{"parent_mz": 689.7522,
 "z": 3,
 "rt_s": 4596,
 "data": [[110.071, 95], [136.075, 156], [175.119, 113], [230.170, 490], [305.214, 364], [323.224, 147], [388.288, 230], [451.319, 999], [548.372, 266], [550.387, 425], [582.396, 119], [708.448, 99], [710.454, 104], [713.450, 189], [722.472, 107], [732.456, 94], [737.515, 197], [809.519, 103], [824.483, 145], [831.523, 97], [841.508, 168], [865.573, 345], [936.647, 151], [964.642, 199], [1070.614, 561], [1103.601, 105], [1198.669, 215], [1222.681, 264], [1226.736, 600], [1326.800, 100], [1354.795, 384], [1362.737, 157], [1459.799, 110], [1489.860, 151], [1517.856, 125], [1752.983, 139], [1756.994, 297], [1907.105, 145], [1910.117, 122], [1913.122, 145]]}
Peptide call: [+304.2071]-K[+304.2071]QVFDQYVK[+304.2071]
Estimated confidence: 0.99
Error: +0.1 ppm | Matched intensity: 53% | Bond coverage: 7 of 8 | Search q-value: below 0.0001 | From protein: Transcription elongation regulator 1 (Tcerg1, Q8CGF7) | Taxon: Mus musculus | Observed mass: 2066.235 Da | Stretches of unproven order: F4-D5
Fragment assignments:
451.319  y1
550.387  y2
713.450  y3
841.508  y4
1103.601  y6
737.515  b1
865.573  b2
964.642  b3
1226.736  b5
1354.795  b6
1517.856  b7
824.483  y4-NH3
936.647  a3
1326.800  a6
1489.860  a7
136.075  immonium Y
305.214  cleaved tag

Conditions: Biological source: Mus musculus. Conditions of this sample: material: chondrocytes; extract: total protein (unenriched); fraction: 05. Digestion enzyme: trypsin. The data come from Orbitrap Fusion Lumos.